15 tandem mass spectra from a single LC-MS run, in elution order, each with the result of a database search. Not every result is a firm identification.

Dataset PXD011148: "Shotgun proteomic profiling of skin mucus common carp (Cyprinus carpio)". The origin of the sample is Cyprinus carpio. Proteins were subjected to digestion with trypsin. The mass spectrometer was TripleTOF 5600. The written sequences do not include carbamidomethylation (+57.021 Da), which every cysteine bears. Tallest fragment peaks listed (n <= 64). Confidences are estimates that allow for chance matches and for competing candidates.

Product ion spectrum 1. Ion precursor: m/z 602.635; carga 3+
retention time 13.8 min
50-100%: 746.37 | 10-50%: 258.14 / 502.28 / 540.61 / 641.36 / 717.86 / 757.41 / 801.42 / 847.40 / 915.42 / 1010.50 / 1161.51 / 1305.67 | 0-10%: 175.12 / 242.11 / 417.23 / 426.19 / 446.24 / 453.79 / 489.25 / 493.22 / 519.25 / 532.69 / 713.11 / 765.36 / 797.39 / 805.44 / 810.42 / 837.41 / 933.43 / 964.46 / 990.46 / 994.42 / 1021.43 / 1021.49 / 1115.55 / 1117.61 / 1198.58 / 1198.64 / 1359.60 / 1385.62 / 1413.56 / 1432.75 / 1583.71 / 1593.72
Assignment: GEKGEQGYRGLEGNVGR
Confidence: 0.90
Alternative assignments: none in contention
Annotated peaks:
502.28	y5
801.42	y8 +GLE
1305.67	y12
717.86	y13^2 +E
746.37	y14^2 +G
810.42	y15^2 +K
242.11	b5-18^2

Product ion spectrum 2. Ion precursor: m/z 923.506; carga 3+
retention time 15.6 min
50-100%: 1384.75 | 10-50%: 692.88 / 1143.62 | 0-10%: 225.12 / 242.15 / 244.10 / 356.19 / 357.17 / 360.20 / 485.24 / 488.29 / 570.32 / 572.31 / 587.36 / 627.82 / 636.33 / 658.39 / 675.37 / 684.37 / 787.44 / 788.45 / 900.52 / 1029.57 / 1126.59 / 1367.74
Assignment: EEVVLGSLPLLSFKIGPVQASDNISR
Confidence: 0.60
Alternative assignments: none in contention
Annotated peaks:
692.88	y13^2
570.32	b5
1384.75	b13
1367.74	y13-17
684.37	y13-17^2

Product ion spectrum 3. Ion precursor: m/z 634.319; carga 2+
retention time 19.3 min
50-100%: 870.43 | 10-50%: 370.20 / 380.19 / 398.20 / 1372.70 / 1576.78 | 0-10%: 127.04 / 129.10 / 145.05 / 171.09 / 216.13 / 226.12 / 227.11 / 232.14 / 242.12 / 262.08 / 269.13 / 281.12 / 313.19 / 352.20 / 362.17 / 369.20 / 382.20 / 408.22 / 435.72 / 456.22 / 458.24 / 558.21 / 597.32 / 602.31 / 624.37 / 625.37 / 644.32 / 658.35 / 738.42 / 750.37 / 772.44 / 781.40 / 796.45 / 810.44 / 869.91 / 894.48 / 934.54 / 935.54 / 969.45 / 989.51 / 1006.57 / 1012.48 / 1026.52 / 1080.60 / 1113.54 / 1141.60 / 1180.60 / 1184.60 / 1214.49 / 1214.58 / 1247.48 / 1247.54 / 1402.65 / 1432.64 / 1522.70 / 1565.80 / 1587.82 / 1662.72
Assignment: GPSGVPESVPEGR
Confidence: 0.90
Alternative assignments: none in contention
Annotated peaks:
232.14	y2 +GR
458.24	y4 +PE
870.43	y8
435.72	y8^2
1026.52	y10 +GV
1113.54	y11 +S
242.12	b3 +GPS
398.20	b5 +GV
281.12	b4-18
380.19	b5-18

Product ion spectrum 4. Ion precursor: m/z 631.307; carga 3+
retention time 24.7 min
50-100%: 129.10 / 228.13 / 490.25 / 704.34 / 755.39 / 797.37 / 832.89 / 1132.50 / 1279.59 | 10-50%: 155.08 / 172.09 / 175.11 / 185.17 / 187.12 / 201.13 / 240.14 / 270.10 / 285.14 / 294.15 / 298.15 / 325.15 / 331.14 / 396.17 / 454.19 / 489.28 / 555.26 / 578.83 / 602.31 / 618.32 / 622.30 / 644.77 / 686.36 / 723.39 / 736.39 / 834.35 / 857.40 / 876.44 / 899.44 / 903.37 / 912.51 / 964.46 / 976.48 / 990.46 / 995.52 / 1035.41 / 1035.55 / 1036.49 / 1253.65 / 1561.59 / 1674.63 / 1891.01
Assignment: GAVASVQFDDFHKNSNR
Confidence: 0.90
Alternative assignments: none in contention
Annotated peaks:
175.11	y1 +R
618.32	y5
755.39	y6 +H
1132.50	y9 +DDF
1279.59	y10 +F
797.37	y13^2 +SVQ
832.89	y14^2 +A
228.13	b3 +GAV
990.46	b10
857.40	b9-18

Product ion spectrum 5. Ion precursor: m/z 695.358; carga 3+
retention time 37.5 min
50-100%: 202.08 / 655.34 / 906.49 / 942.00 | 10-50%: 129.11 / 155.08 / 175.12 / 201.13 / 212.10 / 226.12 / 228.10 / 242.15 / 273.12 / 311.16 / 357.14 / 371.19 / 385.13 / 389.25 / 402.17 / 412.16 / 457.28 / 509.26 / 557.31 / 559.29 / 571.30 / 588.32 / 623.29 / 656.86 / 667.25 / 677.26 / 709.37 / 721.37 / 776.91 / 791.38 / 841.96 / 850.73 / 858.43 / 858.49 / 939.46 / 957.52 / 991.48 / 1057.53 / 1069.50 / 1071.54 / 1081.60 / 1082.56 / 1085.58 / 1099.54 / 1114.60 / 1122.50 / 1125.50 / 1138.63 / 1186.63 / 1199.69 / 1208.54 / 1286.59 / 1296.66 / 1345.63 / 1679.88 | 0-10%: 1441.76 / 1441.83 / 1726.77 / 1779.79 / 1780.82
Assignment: SNAEIQEINKVYKAEYGK
Confidence: 0.90
Alternative assignments: none in contention
Annotated peaks:
858.43	y7
957.52	y8 +V
1085.58	y9 +K
656.86	y11^2 +IN
1441.76	y12 +E
721.37	y12^2
841.96	y14^2 +IQ
906.49	y15^2 +E
942.00	y16^2 +A
202.08	b2 +SN
273.12	b3 +A
402.17	b4 +E
776.91	y13-17^2
385.13	b4-17
371.19	internal EIQ

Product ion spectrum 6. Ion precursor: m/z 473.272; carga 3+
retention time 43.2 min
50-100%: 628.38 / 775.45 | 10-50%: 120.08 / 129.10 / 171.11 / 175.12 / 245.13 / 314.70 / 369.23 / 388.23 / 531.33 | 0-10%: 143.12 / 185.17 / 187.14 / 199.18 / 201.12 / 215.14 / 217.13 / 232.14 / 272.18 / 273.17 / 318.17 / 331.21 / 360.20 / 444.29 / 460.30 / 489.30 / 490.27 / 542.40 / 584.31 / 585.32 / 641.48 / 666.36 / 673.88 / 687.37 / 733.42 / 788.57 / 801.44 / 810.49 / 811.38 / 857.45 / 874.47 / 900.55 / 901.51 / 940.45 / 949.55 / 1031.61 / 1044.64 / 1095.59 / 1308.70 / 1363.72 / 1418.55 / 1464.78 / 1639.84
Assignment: SLWIKASMIAAAR
Confidence: 0.85
Alternative assignments: none in contention
Annotated peaks:
175.12	y1 +R
388.23	y4 +AAA
360.20	y7^2 +SMI
1031.61	y10 +IKA
201.12	b2 +SL
628.38	b5 +WIK
314.70	b5^2

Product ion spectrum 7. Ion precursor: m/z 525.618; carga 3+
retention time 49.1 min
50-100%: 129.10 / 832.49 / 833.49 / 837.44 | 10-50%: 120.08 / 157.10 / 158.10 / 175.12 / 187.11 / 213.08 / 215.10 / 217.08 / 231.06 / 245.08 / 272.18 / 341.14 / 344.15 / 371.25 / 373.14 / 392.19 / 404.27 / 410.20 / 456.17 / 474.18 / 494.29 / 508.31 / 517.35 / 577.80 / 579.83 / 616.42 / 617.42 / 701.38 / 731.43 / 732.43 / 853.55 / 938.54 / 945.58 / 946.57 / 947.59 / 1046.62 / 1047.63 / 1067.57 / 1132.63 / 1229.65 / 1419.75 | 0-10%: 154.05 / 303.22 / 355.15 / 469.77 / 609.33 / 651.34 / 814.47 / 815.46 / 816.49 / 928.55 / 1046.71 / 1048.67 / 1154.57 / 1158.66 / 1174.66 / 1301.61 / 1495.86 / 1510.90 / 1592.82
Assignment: GVDEQTITDVLTKR
Confidence: 0.99
Alternative assignments: none in contention
Annotated peaks:
175.12	y1 +R
303.22	y2 +K
404.27	y3 +T
517.35	y4 +L
616.42	y5 +V
731.43	y6 +D
832.49	y7 +T
945.58	y8 +I
1046.62	y9 +T
1174.66	y10 +Q
157.10	b2 +GV
814.47	y7-18
815.46	y7-17
928.55	y8-17
1154.57	b11-17
129.10	a2
373.14	internal DEQ

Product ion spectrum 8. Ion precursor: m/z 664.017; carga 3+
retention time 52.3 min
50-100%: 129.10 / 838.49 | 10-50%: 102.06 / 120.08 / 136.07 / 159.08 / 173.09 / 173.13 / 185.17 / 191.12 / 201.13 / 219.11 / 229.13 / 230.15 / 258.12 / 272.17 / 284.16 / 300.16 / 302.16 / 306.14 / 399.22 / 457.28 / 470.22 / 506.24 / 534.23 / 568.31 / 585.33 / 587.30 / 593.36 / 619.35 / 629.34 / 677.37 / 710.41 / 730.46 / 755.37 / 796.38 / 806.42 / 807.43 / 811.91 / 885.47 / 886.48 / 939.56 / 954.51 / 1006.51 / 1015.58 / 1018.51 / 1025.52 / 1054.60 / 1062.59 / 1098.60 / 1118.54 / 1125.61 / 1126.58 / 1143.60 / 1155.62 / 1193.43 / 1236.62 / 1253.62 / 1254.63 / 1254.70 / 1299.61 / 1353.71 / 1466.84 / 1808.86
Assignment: AFTGFIVEADTPGVQPGRK
Confidence: 0.90
Alternative assignments: none in contention
Annotated peaks:
838.49	y8
1125.61	y11 +ADT
1254.63	y12 +E
1353.71	y13 +V
677.37	y13^2
807.43	y15^2 +FI
886.48	y17^2 +TG
219.11	b2 +AF
568.31	y5-17
1236.62	y12-18
506.24	b5-18
191.12	a2
300.16	internal VEA
102.06	Imm-E
120.08	Imm-F

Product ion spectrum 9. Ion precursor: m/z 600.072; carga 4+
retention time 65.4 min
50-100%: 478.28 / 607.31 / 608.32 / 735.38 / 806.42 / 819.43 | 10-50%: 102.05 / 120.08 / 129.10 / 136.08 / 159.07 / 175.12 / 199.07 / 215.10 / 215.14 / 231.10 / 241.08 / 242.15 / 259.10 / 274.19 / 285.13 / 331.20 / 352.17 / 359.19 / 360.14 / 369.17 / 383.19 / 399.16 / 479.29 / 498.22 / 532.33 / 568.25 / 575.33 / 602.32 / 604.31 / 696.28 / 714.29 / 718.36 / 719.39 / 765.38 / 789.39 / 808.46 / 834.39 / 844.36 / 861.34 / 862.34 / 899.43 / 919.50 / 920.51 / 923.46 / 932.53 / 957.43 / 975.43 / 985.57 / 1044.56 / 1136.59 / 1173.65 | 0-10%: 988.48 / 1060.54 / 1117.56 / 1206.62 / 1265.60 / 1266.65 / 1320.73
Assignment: KGSVTEYSATSILQISAEAWKK
Confidence: 0.90
Alternative assignments: none in contention
Annotated peaks:
532.33	y4
819.43	y7 +SAE
932.53	y8 +I
1173.65	y10 +LQ
602.32	b6
765.38	b7 +Y
383.19	b7^2
923.46	b9 +SA
129.10	y1-18
834.39	b8-18
1206.62	b12-18
604.31	b12-17^2
1117.56	b21-17^2
102.05	Imm-E
136.08	Imm-Y

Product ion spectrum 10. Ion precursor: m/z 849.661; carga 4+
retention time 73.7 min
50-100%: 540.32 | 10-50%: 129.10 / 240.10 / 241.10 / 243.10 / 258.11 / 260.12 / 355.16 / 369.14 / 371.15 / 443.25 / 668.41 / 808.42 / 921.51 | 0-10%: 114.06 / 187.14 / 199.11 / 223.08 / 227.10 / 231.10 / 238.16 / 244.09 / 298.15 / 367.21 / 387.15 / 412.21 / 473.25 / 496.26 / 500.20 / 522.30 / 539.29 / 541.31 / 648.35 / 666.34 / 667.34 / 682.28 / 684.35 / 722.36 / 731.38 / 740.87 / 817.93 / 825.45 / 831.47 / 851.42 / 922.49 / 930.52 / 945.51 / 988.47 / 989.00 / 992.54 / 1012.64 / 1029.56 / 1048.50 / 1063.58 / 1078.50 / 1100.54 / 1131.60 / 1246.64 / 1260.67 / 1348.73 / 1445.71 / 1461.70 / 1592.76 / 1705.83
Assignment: [+42.0106]-AEQEPTPEQLAAIAAENENSESVNYKPPAQK
Confidence: 0.90
Alternative assignments: none in contention
Annotated peaks:
443.25	y4
540.32	y5 +P
668.41	y6 +K
831.47	y7 +Y
945.51	y8 +N
1131.60	y10 +SV
1260.67	y11 +E
731.38	y13^2 +NS
988.47	y18^2
114.06	b1 +[+42.0106]-A
243.10	b2 +E
371.15	b3 +Q
500.20	b4 +E
129.10	y1-18
722.36	y13-18^2
355.16	internal QEP
369.14	internal EQE-18
387.15	internal EQE
666.34	internal PTPEQL

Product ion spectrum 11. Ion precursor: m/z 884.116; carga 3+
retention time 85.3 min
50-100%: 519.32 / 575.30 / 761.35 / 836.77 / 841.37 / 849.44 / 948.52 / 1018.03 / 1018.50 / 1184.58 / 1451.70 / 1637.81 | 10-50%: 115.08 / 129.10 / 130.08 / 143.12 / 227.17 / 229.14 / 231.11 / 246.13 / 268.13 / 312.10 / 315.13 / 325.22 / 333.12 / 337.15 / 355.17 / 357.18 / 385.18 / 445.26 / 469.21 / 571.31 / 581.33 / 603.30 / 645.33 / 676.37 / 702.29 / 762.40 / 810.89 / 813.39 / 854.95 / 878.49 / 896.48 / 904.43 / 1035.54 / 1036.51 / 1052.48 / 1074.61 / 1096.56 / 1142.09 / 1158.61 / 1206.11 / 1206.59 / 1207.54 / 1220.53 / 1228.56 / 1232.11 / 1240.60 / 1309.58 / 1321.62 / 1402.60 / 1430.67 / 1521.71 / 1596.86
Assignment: VAMNSIINGIWGTEESVSENPFKK
Confidence: 0.90
Alternative assignments: none in contention
Annotated peaks:
519.32	y4
762.40	y6 +EN
849.44	y7 +S
948.52	y8 +V
1035.54	y9 +S
1451.70	y13
1637.81	y14 +W
904.43	y16^2 +GI
1018.03	y18^2 +IN
1240.60	y22^2
129.10	y1-18
130.08	y1-17
1018.50	y9-17
810.89	y14-17^2
1232.11	y22-17^2
143.12	a2
333.12	internal MNS

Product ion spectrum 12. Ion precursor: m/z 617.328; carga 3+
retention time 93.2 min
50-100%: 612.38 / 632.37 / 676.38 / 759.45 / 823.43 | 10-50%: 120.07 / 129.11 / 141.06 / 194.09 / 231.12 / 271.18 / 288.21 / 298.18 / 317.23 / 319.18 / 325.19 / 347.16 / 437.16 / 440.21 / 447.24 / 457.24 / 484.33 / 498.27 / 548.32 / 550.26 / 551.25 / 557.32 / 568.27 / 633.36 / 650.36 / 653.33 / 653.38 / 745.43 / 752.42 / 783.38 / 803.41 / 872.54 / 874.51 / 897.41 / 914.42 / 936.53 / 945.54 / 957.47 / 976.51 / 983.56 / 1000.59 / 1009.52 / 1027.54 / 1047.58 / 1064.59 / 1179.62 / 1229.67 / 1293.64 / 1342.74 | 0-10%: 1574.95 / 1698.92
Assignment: AAGFPLNDQLFQM[+15.9949]IIR
Confidence: 0.90
Alternative assignments: none in contention
Annotated peaks:
548.32	y4
676.38	y5 +Q
936.53	y7 +LF
1064.59	y8 +Q
1179.62	y9 +D
1293.64	y10 +N
557.32	b6
1027.54	b10
271.18	y2-17
484.33	y4-64
612.38	y5-64
759.45	y6-64
872.54	y7-64
1000.59	y8-64
1047.58	y8-17
1229.67	y10-64
653.33	b7-18
897.41	b9-17
1009.52	b10-18
325.19	internal PLN
440.21	internal PLND
568.27	internal PLNDQ

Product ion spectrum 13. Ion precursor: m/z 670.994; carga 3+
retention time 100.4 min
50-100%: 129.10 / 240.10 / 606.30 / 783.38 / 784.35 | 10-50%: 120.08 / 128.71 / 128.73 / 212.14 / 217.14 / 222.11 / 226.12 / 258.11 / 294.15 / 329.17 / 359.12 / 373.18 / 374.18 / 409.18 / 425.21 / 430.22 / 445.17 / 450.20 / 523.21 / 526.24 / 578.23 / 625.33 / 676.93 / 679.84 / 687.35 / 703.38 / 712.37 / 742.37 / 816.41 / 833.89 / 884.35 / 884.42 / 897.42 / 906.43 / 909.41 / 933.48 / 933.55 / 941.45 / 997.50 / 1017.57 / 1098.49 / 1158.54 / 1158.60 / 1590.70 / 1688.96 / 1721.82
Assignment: [+42.0106]-ASGVTVDENVLTIFNDM[+15.9949]K
Confidence: 0.90
Alternative assignments: none in contention
Annotated peaks:
294.15	y2 +M[+15.9949]K
409.18	y3 +D
523.21	y4 +N
783.38	y6 +IF
884.42	y7 +T
997.50	y8 +L
258.11	b3 +[+42.0106]-ASG
129.10	y1-18
897.42	y16-17^2
240.10	b3-18
120.08	Imm-F

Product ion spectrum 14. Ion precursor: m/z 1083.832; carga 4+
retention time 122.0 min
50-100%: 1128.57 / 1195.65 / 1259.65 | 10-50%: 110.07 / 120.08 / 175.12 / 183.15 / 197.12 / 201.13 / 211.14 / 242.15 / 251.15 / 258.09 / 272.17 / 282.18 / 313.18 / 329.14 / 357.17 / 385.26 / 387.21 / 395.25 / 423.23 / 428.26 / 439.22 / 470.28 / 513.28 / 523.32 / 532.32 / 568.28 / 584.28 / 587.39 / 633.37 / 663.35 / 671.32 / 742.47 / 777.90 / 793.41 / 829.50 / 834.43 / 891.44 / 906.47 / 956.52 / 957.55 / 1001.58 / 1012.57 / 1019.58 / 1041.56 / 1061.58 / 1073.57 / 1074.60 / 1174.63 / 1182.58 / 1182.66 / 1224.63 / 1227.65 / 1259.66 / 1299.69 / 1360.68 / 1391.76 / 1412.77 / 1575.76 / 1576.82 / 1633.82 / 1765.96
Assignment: HLTAPICLLYKNELDQIVPIAIQLSQTPGEM[+15.9949]SPIFLPR
Confidence: 0.90
Alternative assignments: none in contention
Annotated peaks:
175.12	y1 +R
272.17	y2 +P
385.26	y3 +L
532.32	y4 +F
742.47	y6 +PI
829.50	y7 +S
1259.65	y11
1360.68	y12 +T
1575.76	y14 +SQ
251.15	b2 +HL
423.23	b4 +TA
633.37	b6 +PI
793.41	b7 +C
1019.58	b9 +LL
1061.58	b18^2
1195.65	y11-64
956.52	y17-18^2
1001.58	b9-18
313.18	internal AIQ
387.21	internal ICL
110.07	Imm-H
120.08	Imm-F

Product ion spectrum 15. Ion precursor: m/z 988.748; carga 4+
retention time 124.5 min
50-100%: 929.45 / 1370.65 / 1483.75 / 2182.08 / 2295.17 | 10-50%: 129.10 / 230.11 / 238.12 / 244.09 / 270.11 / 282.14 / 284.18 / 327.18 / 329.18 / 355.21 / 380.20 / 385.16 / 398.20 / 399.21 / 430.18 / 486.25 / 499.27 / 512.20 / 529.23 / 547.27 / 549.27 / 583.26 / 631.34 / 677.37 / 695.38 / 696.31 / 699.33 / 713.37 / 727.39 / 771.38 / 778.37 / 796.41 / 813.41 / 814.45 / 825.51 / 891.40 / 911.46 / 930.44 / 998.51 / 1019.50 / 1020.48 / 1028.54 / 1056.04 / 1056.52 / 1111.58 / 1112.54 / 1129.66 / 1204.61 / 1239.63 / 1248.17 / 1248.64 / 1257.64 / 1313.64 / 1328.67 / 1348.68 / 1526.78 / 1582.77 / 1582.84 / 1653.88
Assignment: TGPAATTLTDVTQAESLIADNEVAVIGFFKNVESEDAK
Confidence: 0.90
Alternative assignments: none in contention
Annotated peaks:
891.40	y8
1019.50	y9 +K
1313.64	y11 +FF
1370.65	y12 +G
1483.75	y13 +I
1582.84	y14 +V
1653.88	y15 +A
998.51	y18^2 +NEV
1056.04	y19^2 +D
2182.08	y20 +A
2295.17	y21 +I
1204.61	y22^2 +L
398.20	b5
929.45	b10
1028.54	b11 +V
1257.64	b13 +TQ
1328.67	b14 +A
129.10	y1-18
238.12	b3-18
695.38	b8-18
796.41	b9-18
911.46	b10-18
1111.58	b12-18
1239.63	b13-18
230.11	internal TQ
244.09	internal NE